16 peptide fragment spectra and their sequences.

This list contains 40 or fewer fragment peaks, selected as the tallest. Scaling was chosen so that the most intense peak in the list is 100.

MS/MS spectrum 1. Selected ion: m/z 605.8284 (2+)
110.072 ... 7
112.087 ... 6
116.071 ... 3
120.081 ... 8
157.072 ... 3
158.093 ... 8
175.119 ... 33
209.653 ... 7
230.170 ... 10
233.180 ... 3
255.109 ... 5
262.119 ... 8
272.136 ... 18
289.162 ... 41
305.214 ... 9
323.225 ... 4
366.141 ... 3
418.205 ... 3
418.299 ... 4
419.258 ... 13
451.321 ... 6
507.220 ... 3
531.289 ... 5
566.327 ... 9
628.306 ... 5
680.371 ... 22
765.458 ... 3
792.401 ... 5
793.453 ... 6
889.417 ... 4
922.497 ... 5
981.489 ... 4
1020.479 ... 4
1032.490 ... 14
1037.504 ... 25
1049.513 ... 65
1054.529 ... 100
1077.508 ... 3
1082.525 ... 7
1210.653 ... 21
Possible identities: {"(tmtpro)-NFNLENR": "high"}
Theoretical neutral mass: 1209.6427 Da | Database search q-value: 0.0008 | Protein: NADH dehydrogenase [ubiquinone] 1 alpha subcomplex assembly factor 4 (NDUFAF4, Q9P032) | Organism: Homo sapiens | Precursor neutral mass: 1209.642 Da | Residues the ladder does not order: none
Labelled peaks: [(175.119, "y1"), (289.162, "y2"), (418.205, "y3"), (531.289, "y4"), (792.401, "y6"), (419.258, "b1"), (566.327, "b2"), (680.371, "b3"), (793.453, "b4"), (922.497, "b5"), (158.093, "y1-NH3"), (272.136, "y2-NH3"), (628.306, "y5-NH3"), (765.458, "a4"), (1210.653, "parent"), (112.087, "immonium R-NH3"), (120.081, "immonium F"), (305.214, "tag ion")]

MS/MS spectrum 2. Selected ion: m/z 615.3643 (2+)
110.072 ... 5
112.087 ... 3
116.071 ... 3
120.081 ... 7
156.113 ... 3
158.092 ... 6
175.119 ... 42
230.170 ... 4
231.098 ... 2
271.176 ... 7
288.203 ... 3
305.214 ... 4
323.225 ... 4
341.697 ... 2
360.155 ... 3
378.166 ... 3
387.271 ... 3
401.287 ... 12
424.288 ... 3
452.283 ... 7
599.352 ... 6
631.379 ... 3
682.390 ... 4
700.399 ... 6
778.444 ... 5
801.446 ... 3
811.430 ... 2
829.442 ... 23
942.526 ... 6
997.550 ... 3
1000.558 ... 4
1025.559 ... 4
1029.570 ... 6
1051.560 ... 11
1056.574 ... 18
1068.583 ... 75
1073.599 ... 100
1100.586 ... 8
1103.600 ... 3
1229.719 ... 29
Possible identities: {"(tmtpro)-FFTEILR": "high"}
Theoretical neutral mass: 1228.7140 Da | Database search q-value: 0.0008 | Protein: Trafficking protein particle complex subunit 12 (TRAPPC12, Q8WVT3) | Organism: Homo sapiens | Precursor neutral mass: 1228.714 Da | Residues the ladder does not order: none
Labelled peaks: [(175.119, "y1"), (288.203, "y2"), (401.287, "y3"), (631.379, "y5"), (778.444, "y6"), (452.283, "b1"), (599.352, "b2"), (700.399, "b3"), (829.442, "b4"), (942.526, "b5"), (158.092, "y1-NH3"), (271.176, "y2-NH3"), (682.390, "b3-H2O"), (811.430, "b4-H2O"), (424.288, "a1"), (801.446, "a4"), (1229.719, "parent"), (360.155, "internal-FTE-H2O"), (378.166, "internal-FTE"), (112.087, "immonium R-NH3"), (120.081, "immonium F"), (305.214, "tag ion")]

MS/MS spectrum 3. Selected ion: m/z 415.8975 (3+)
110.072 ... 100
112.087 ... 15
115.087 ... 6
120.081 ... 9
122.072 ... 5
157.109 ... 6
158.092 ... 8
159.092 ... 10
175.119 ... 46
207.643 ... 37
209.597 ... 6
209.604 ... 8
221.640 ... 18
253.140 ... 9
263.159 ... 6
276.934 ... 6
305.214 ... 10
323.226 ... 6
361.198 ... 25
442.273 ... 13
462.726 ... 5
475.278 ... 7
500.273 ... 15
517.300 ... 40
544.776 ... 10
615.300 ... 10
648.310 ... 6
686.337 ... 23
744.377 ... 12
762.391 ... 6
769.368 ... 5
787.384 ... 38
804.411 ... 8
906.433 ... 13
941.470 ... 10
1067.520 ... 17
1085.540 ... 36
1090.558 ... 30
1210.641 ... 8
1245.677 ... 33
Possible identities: {"(tmtpro)-HTADRWR": "fairly high"}
Theoretical neutral mass: 1244.6699 Da | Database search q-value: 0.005 | Protein: Heat shock protein beta-1 (HSPB1, P04792) | Organism: Homo sapiens | Precursor neutral mass: 1244.671 Da | Residues the ladder does not order: T2-D4
Labelled peaks: [(175.119, "y1"), (361.198, "y2"), (517.300, "y3"), (804.411, "y6"), (442.273, "b1"), (221.640, "b1 2+"), (157.109, "y1-H2O"), (158.092, "y1-NH3"), (500.273, "y3-NH3"), (615.300, "y4-NH3"), (686.337, "y5-NH3"), (787.384, "y6-NH3"), (263.159, "b2-H2O 2+"), (1245.677, "parent"), (110.072, "immonium H"), (112.087, "immonium R-NH3"), (159.092, "immonium W"), (305.214, "tag ion")]

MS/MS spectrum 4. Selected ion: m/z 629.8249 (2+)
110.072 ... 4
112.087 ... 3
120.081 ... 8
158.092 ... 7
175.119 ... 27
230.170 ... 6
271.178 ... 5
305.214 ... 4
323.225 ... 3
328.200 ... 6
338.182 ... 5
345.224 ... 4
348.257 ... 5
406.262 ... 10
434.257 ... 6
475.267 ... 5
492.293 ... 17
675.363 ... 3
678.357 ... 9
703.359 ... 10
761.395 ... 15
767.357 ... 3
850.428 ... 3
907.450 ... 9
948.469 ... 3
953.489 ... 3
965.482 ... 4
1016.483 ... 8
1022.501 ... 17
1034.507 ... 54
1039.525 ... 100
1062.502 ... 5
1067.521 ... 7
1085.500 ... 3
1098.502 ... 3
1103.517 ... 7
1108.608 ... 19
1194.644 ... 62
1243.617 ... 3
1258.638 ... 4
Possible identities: {"(tmtpro)-EM(ox)GEFGLR": "high"}
Theoretical neutral mass: 1257.6348 Da | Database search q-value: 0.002 | Protein: Retinal dehydrogenase 2 (ALDH1A2, O94788) | Organism: Homo sapiens | Precursor neutral mass: 1257.635 Da | Residues the ladder does not order: G3-E4, G6-L7
Labelled peaks: [(175.119, "y1"), (345.224, "y3"), (492.293, "y4"), (678.357, "y6"), (434.257, "b1"), (767.357, "b4"), (158.092, "y1-NH3"), (271.178, "y2-NH3"), (328.200, "y3-NH3"), (475.267, "y4-NH3"), (761.395, "y7-CH4SO"), (703.359, "b4-CH4SO"), (850.428, "b5-CH4SO"), (907.450, "b6-CH4SO"), (406.262, "a1"), (1258.638, "parent"), (112.087, "immonium R-NH3"), (120.081, "immonium F"), (305.214, "tag ion")]

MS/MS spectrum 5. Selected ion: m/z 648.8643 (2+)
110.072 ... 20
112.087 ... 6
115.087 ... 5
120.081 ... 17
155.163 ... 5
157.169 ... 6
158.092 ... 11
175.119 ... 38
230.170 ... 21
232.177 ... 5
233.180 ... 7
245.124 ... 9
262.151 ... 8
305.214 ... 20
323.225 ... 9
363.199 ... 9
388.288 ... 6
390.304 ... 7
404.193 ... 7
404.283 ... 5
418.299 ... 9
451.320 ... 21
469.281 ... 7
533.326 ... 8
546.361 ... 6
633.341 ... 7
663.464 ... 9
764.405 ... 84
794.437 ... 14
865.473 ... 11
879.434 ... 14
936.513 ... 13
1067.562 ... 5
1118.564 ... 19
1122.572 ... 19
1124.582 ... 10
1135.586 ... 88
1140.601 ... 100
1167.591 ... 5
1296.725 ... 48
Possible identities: {"(tmtpro)-LDGGFAAVSR": "high"}
Theoretical neutral mass: 1295.7158 Da | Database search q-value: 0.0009 | Protein: Ribosome assembly protein METTL17, mitochondrial (METTL17, Q9H7H0) | Organism: Homo sapiens | Precursor neutral mass: 1295.714 Da | Residues the ladder does not order: G3-F5
Labelled peaks: [(175.119, "y1"), (262.151, "y2"), (764.405, "y8"), (879.434, "y9"), (418.299, "b1"), (533.326, "b2"), (794.437, "b5"), (865.473, "b6"), (936.513, "b7"), (158.092, "y1-NH3"), (245.124, "y2-NH3"), (633.341, "y6-NH3"), (390.304, "a1"), (1296.725, "parent"), (112.087, "immonium R-NH3"), (120.081, "immonium F"), (305.214, "tag ion")]

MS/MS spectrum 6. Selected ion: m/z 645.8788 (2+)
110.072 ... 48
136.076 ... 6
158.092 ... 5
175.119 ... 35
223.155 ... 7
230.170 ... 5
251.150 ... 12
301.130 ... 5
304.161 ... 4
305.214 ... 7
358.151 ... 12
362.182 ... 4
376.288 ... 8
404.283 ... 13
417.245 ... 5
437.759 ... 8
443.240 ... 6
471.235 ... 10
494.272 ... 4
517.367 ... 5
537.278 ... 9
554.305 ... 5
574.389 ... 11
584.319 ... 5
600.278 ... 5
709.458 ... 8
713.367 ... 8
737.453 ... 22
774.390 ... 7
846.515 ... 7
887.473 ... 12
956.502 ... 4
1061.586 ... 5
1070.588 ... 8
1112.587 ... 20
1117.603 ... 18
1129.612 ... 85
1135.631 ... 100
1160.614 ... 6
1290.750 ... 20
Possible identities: {"(tmtpro)-VIGYHLER": "high"}
Theoretical neutral mass: 1289.7417 Da | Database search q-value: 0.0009 | Protein: Titin (TTN, Q8WZ42) | Organism: Homo sapiens | Precursor neutral mass: 1289.743 Da | Residues the ladder does not order: none
Labelled peaks: [(175.119, "y1"), (304.161, "y2"), (417.245, "y3"), (554.305, "y4"), (774.390, "y6"), (887.473, "y7"), (404.283, "b1"), (517.367, "b2"), (574.389, "b3"), (737.453, "b4"), (437.759, "b5 2+"), (158.092, "y1-NH3"), (537.278, "y4-NH3"), (376.288, "a1"), (709.458, "a4"), (1290.750, "parent"), (358.151, "internal-GYH"), (471.235, "internal-IGYH"), (110.072, "immonium H"), (136.076, "immonium Y"), (305.214, "tag ion")]

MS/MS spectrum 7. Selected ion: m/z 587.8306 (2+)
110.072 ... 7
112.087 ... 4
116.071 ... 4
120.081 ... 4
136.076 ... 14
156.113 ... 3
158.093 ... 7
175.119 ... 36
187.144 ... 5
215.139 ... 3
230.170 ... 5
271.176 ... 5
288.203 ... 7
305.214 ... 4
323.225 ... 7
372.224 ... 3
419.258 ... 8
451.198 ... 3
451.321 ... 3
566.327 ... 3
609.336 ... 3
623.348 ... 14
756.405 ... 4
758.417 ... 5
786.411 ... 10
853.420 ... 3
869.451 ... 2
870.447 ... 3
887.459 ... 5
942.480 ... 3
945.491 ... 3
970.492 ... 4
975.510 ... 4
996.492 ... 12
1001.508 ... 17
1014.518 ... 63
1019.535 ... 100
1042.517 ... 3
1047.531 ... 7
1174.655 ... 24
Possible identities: {"(tmtpro)-NFGYTLR": "high"}
Theoretical neutral mass: 1173.6467 Da | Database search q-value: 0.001 | Protein: Heparin cofactor 2 (SERPIND1, P05546) | Organism: Homo sapiens | Precursor neutral mass: 1173.647 Da | Residues the ladder does not order: none
Labelled peaks: [(175.119, "y1"), (288.203, "y2"), (609.336, "y5"), (756.405, "y6"), (419.258, "b1"), (566.327, "b2"), (623.348, "b3"), (786.411, "b4"), (887.459, "b5"), (158.093, "y1-NH3"), (271.176, "y2-NH3"), (372.224, "y3-NH3"), (869.451, "b5-H2O"), (758.417, "a4"), (1174.655, "parent"), (112.087, "immonium R-NH3"), (120.081, "immonium F"), (136.076, "immonium Y"), (305.214, "tag ion"), (870.447, "b5-H2O isotope")]

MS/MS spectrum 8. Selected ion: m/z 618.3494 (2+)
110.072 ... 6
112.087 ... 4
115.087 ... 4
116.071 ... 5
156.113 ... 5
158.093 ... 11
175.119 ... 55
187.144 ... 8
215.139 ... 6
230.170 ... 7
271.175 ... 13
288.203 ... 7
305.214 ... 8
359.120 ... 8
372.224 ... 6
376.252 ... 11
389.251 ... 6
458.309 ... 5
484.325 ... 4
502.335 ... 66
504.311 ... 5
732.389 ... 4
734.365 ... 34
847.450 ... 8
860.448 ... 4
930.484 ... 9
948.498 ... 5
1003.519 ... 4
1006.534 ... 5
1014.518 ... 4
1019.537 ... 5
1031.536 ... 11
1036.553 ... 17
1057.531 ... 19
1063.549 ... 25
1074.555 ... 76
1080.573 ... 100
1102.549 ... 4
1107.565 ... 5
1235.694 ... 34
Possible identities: {"(tmtpro)-AQDDLTLR": "high"}
Theoretical neutral mass: 1234.6842 Da | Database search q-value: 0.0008 | Protein: RelA-associated inhibitor (PPP1R13L, Q8WUF5) | Organism: Homo sapiens | Precursor neutral mass: 1234.684 Da | Residues the ladder does not order: none
Labelled peaks: [(175.119, "y1"), (288.203, "y2"), (389.251, "y3"), (502.335, "y4"), (732.389, "y6"), (860.448, "y7"), (376.252, "b1"), (504.311, "b2"), (734.365, "b4"), (847.450, "b5"), (948.498, "b6"), (158.093, "y1-NH3"), (271.175, "y2-NH3"), (372.224, "y3-NH3"), (484.325, "y4-H2O"), (930.484, "b6-H2O"), (1235.694, "parent"), (359.120, "internal-QDD"), (112.087, "immonium R-NH3"), (305.214, "tag ion")]

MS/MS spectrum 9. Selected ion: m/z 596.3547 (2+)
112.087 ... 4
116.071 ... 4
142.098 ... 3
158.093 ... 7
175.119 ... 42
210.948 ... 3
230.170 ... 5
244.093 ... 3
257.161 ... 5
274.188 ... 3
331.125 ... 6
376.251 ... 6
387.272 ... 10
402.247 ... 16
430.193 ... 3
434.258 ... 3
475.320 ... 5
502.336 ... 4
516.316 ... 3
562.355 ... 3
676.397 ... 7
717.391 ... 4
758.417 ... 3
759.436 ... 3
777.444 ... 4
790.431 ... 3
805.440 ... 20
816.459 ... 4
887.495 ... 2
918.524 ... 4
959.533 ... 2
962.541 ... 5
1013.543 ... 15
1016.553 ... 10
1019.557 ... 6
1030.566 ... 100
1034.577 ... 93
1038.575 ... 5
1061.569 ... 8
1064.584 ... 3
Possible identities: {"(tmtpro)-AVSNEIVR": "high"}
Theoretical neutral mass: 1190.6944 Da | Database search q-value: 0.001 | Protein: Myeloperoxidase (MPO, P05164) | Organism: Homo sapiens | Precursor neutral mass: 1190.695 Da | Residues the ladder does not order: none
Labelled peaks: [(175.119, "y1"), (274.188, "y2"), (387.272, "y3"), (516.316, "y4"), (717.391, "y6"), (816.459, "y7"), (376.251, "b1"), (475.320, "b2"), (562.355, "b3"), (676.397, "b4"), (805.440, "b5"), (918.524, "b6"), (158.093, "y1-NH3"), (257.161, "y2-NH3"), (777.444, "a5"), (331.125, "internal-SNE"), (430.193, "internal-VSNE"), (112.087, "immonium R-NH3")]

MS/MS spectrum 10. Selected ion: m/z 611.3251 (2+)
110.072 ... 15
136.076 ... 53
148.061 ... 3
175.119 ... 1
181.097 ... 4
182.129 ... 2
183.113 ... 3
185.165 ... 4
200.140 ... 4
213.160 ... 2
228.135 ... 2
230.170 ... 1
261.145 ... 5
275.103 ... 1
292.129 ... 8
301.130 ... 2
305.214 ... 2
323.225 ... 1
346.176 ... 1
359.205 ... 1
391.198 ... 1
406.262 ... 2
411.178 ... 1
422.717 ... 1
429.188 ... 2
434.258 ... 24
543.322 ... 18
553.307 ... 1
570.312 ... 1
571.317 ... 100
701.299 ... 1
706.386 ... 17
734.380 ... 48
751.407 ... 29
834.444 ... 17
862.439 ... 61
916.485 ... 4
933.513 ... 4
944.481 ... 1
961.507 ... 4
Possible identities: {"(tmtpro)-EHYQVLE": "fairly high"}
Theoretical neutral mass: 1220.6362 Da | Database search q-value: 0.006 | Protein: Kinectin (KTN1, Q86UP2) | Organism: Homo sapiens | Precursor neutral mass: 1220.636 Da | Residues the ladder does not order: none
Labelled peaks: [(148.061, "y1"), (261.145, "y2"), (434.258, "b1"), (571.317, "b2"), (734.380, "b3"), (862.439, "b4"), (961.507, "b5"), (553.307, "b2-H2O"), (422.717, "b4-H2O 2+"), (944.481, "b5-NH3"), (406.262, "a1"), (543.322, "a2"), (706.386, "a3"), (834.444, "a4"), (933.513, "a5"), (185.165, "internal-VL-CO"), (200.140, "internal-QV-CO"), (213.160, "internal-VL"), (228.135, "internal-QV"), (292.129, "internal-YQ"), (301.130, "internal-HY"), (391.198, "internal-YQV"), (429.188, "internal-HYQ"), (110.072, "immonium H"), (136.076, "immonium Y"), (305.214, "tag ion")]

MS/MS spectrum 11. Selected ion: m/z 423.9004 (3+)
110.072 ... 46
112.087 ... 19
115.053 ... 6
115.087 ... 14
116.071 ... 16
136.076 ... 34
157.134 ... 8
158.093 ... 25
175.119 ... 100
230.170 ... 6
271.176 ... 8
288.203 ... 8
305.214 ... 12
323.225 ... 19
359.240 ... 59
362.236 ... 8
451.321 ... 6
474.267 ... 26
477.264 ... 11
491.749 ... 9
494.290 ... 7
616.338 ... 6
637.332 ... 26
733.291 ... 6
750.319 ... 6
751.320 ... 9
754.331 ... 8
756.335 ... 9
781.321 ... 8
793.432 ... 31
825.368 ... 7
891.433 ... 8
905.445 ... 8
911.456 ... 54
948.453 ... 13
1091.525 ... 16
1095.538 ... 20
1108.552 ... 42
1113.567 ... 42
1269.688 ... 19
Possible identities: {"(tmtpro)-GDRYDALR": "high"}
Theoretical neutral mass: 1268.6798 Da | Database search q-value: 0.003 | Protein: Ubiquitin-like modifier-activating enzyme 6 (UBA6, A0AVT1) | Organism: Homo sapiens | Precursor neutral mass: 1268.679 Da | Residues the ladder does not order: none
Labelled peaks: [(175.119, "y1"), (288.203, "y2"), (359.240, "y3"), (474.267, "y4"), (637.332, "y5"), (793.432, "y6"), (362.236, "b1"), (477.264, "b2"), (911.456, "b5"), (491.749, "b6 2+"), (158.093, "y1-NH3"), (271.176, "y2-NH3"), (891.433, "y7-NH3"), (616.338, "b3-NH3"), (1269.688, "parent"), (112.087, "immonium R-NH3"), (136.076, "immonium Y"), (305.214, "tag ion")]

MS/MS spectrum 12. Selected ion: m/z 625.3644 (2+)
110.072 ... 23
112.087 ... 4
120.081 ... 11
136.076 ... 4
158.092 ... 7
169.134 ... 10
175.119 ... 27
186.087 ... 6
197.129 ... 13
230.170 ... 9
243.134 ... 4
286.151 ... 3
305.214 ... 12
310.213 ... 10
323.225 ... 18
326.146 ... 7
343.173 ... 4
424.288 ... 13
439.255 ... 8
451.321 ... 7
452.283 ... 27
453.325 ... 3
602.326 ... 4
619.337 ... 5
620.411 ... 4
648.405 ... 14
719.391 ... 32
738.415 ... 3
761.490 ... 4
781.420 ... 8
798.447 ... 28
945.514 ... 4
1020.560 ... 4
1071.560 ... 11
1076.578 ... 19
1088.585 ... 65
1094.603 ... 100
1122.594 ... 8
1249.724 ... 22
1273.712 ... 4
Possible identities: {"(tmtpro)-FPVLEGQR": "high"}
Theoretical neutral mass: 1248.7151 Da | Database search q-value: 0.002 | Protein: Sulfhydryl oxidase 1 (QSOX1, O00391) | Organism: Homo sapiens | Precursor neutral mass: 1248.714 Da | Residues the ladder does not order: P2-V3, E5-Q7
Labelled peaks: [(175.119, "y1"), (602.326, "y5"), (798.447, "y7"), (452.283, "b1"), (648.405, "b3"), (761.490, "b4"), (158.092, "y1-NH3"), (286.151, "y2-NH3"), (343.173, "y3-NH3"), (781.420, "y7-NH3"), (424.288, "a1"), (620.411, "a3"), (1249.724, "parent"), (310.213, "internal-PVL"), (439.255, "internal-PVLE"), (112.087, "immonium R-NH3"), (120.081, "immonium F"), (305.214, "tag ion")]

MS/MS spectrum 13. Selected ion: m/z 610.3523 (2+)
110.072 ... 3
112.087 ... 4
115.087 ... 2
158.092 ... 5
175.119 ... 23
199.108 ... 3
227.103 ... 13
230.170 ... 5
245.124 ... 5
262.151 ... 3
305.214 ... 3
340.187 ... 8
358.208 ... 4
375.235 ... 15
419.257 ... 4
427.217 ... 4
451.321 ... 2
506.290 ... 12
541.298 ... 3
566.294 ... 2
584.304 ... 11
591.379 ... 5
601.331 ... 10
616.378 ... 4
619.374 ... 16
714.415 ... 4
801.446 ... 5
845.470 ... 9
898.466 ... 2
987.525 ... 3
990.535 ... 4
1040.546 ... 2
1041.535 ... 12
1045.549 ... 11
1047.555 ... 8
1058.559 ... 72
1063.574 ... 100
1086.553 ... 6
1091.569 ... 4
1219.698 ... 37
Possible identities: {"(tmtpro)-NSLPELSR": "high"}
Theoretical neutral mass: 1218.6893 Da | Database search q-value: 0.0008 | Protein: Cysteine and histidine-rich domain-containing protein 1 (CHORDC1, Q9UHD1) | Organism: Homo sapiens | Precursor neutral mass: 1218.690 Da | Residues the ladder does not order: P4-E5
Labelled peaks: [(175.119, "y1"), (262.151, "y2"), (375.235, "y3"), (601.331, "y5"), (714.415, "y6"), (801.446, "y7"), (419.257, "b1"), (506.290, "b2"), (619.374, "b3"), (845.470, "b5"), (158.092, "y1-NH3"), (245.124, "y2-NH3"), (358.208, "y3-NH3"), (584.304, "y5-NH3"), (591.379, "a3"), (1219.698, "parent"), (340.187, "internal-LPE"), (427.217, "internal-SLPE"), (112.087, "immonium R-NH3"), (305.214, "tag ion")]

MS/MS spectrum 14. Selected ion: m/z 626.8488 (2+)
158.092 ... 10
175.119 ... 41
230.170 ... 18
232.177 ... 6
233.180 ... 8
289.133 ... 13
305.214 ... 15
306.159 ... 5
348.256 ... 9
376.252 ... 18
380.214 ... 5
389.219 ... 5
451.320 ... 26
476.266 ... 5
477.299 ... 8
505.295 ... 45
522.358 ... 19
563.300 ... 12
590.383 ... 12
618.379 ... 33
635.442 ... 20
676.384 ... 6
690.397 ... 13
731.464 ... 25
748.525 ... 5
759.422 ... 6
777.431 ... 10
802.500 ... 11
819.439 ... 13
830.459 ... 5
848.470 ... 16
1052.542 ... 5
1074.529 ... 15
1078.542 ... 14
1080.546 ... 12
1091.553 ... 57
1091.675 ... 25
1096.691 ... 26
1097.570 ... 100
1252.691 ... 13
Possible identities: {"(tmtpro)-EELTAVMR": "high"}
Theoretical neutral mass: 1251.6818 Da | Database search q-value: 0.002 | Precursor neutral mass: 1251.683 Da | Residues the ladder does not order: none
Labelled peaks: [(175.119, "y1"), (306.159, "y2"), (476.266, "y4"), (690.397, "y6"), (819.439, "y7"), (563.300, "b2"), (676.384, "b3"), (777.431, "b4"), (848.470, "b5"), (158.092, "y1-NH3"), (289.133, "y2-NH3"), (759.422, "b4-H2O"), (830.459, "b5-H2O"), (1252.691, "parent"), (305.214, "tag ion")]

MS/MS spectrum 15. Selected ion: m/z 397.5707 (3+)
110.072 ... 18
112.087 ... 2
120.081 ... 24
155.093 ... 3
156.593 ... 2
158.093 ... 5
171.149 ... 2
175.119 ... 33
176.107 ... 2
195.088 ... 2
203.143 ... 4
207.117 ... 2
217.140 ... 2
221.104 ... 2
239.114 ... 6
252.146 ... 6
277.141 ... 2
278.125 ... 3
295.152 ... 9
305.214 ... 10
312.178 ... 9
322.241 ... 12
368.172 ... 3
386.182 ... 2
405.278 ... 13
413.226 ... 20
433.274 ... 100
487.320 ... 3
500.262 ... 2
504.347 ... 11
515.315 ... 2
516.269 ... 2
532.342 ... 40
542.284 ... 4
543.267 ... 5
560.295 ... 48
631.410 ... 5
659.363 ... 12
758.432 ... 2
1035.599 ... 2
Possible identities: {"(tmtpro)-QVVFTHR": "high"}
Theoretical neutral mass: 1189.6892 Da | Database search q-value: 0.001 | Protein: Tenascin-X (TNXB, P22105) | Organism: Homo sapiens | Precursor neutral mass: 1189.690 Da | Residues the ladder does not order: none
Labelled peaks: [(175.119, "y1"), (312.178, "y2"), (156.593, "y2 2+"), (413.226, "y3"), (207.117, "y3 2+"), (560.295, "y4"), (659.363, "y5"), (758.432, "y6"), (433.274, "b1"), (532.342, "b2"), (631.410, "b3"), (158.093, "y1-NH3"), (295.152, "y2-NH3"), (542.284, "y4-H2O"), (543.267, "y4-NH3"), (515.315, "b2-NH3"), (405.278, "a1"), (504.347, "a2"), (221.104, "internal-TH-H2O"), (239.114, "internal-TH"), (368.172, "internal-FTH-H2O"), (386.182, "internal-FTH"), (110.072, "immonium H"), (112.087, "immonium R-NH3"), (120.081, "immonium F"), (305.214, "tag ion")]

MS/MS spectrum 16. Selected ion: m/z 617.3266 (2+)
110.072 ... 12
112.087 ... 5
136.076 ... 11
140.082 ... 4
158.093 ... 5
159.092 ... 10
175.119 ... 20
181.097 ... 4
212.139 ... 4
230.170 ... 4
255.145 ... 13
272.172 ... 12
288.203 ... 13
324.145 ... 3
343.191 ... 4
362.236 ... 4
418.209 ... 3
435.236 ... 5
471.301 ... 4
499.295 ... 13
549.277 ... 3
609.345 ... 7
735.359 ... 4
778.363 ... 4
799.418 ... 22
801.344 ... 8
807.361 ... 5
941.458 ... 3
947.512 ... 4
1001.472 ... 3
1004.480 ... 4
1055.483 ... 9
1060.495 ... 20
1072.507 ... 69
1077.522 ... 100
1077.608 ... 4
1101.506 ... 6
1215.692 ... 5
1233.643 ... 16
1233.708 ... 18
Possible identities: {"(tmtpro)-GHWNYPR": "high"}
Theoretical neutral mass: 1232.6375 Da | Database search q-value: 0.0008 | Protein: Laminin subunit alpha-2 (LAMA2, P24043) | Organism: Homo sapiens | Precursor neutral mass: 1232.639 Da | Residues the ladder does not order: none
Labelled peaks: [(175.119, "y1"), (272.172, "y2"), (435.236, "y3"), (549.277, "y4"), (735.359, "y5"), (362.236, "b1"), (499.295, "b2"), (799.418, "b4"), (158.093, "y1-NH3"), (255.145, "y2-NH3"), (418.209, "y3-NH3"), (471.301, "a2"), (1233.643, "parent"), (110.072, "immonium H"), (112.087, "immonium R-NH3"), (136.076, "immonium Y"), (159.092, "immonium W")]

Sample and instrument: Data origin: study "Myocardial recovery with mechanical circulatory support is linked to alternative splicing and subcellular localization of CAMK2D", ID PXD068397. The sample was prepared from Homo sapiens. The study seeks molecular signatures of myocardial recovery (reverse remodeling) after left ventricular assist device support in heart failure. Paired pre- and post-LVAD myocardial samples from responders and non-responders, plus non-failing control hearts, were profiled by RNA-seq and TMT proteomics and phosphoproteomics, with follow-up in rodent cardiomyocytes and engineered heart tissues. Digest: trypsin. These spectra were measured on Q Exactive HF-X. These are deconvoluted peaks, so an ion of higher charge, the precursor included, can appear at its 1+ m/z.